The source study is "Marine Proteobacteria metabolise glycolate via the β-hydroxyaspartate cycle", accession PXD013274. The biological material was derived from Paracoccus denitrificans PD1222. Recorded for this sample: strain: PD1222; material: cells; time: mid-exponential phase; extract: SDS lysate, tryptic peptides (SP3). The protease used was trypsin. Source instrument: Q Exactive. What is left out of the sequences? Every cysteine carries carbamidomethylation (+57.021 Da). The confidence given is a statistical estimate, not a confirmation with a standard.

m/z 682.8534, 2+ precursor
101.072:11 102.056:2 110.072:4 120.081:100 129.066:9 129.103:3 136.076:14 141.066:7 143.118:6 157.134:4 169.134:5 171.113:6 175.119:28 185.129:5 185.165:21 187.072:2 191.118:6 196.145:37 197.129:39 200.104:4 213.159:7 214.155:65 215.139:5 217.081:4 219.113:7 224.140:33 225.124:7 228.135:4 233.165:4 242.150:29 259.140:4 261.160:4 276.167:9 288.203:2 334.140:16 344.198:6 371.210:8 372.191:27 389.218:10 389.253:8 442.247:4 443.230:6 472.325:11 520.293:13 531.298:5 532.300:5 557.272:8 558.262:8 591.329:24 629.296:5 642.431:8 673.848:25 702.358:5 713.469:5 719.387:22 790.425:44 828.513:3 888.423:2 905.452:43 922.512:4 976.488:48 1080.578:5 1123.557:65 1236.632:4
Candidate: QLFADAQAMLTR
Match probability: 99%
PTMs: none
Chemical formula: C59H97N17O18S
Monoisotopic mass: 1363.6918 Da
Precursor error: +0.3 ppm
Intensity explained: 80%
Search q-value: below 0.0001
Assignments:
y(1)+: 175.119
y(2)+: 276.167
y(3)+: 389.253
y(4)+: 520.293
y(5)+: 591.329
y(6)+: 719.387
y(7)+: 790.425
y(8)+: 905.452
y(9)+: 976.488
y(10)+: 1123.557
y(11)+: 1236.632
b(2)+: 242.150
b(3)+: 389.218
y(2)-NH3+: 259.140
y(6)-NH3+: 702.358
y(8)-NH3+: 888.423
b(2)-H2O+: 224.140
b(2)-NH3+: 225.124
b(3)-H2O+: 371.210
b(3)-NH3+: 372.191
b(4)-H2O+: 442.247
b(4)-NH3+: 443.230
b(5)-H2O+: 557.272
b(5)-NH3+: 558.262
b(6)-NH3+: 629.296
a(1)+: 101.072
a(2)+: 214.155
prec-H2O++: 673.848
internal AD: 187.072
internal FA-CO: 191.118
internal LT-H2O: 197.129
internal AQ: 200.104
internal LT: 215.139
internal FA: 219.113
internal LF-CO: 233.165
internal LF: 261.160
internal FAD: 334.140
F immonium: 120.081